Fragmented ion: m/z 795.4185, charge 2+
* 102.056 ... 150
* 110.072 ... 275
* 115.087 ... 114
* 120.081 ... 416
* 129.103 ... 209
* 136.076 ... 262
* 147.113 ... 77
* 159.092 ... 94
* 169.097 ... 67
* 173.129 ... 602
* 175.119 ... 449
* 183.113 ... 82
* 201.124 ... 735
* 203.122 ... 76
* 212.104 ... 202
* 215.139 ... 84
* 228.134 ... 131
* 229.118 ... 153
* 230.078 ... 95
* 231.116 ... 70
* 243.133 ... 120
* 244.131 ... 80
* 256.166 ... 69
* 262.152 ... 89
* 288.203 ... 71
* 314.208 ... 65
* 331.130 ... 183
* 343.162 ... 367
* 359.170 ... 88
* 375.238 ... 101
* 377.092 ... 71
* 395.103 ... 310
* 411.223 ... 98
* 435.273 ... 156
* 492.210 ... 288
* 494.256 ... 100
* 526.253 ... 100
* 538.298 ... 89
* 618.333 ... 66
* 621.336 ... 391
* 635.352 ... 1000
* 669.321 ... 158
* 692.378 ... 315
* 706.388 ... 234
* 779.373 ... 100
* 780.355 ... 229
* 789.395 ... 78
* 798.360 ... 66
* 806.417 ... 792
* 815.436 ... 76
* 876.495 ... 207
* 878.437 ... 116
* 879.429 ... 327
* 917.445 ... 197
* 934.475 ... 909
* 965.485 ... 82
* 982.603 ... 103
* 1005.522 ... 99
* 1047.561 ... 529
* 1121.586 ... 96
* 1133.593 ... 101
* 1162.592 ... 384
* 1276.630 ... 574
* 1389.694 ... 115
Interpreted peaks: [(175.119, "y1"), (288.203, "y2"), (435.273, "y3"), (621.336, "y5"), (692.378, "y6"), (806.417, "y7"), (934.475, "y8"), (1047.561, "y9"), (1162.592, "y10"), (1276.630, "y11"), (201.124, "b2"), (314.208, "b3"), (789.395, "y7-NH3"), (917.445, "y8-NH3"), (183.113, "b2-H2O"), (411.223, "b4-NH3"), (526.253, "b5-NH3"), (173.129, "a2"), (228.134, "internal LN"), (229.118, "internal DL"), (230.078, "internal ND"), (343.162, "internal LND"), (102.056, "Imm-E"), (120.081, "Imm-F")]
Best candidate: SLLNDLQNAGEFLR, 99%
Modified residues: none
Precursor mass error: +1.0 ppm
Bond coverage: 11 of 13
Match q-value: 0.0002

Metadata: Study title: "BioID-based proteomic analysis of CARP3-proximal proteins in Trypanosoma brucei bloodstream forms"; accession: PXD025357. Source organism: Trypanosoma brucei. Protein cleavage by trypsin. Acquisition was done on Q Exactive. The peak lists were processed by MaxQuant, which moves fragments of known charge to their 1+ m/z.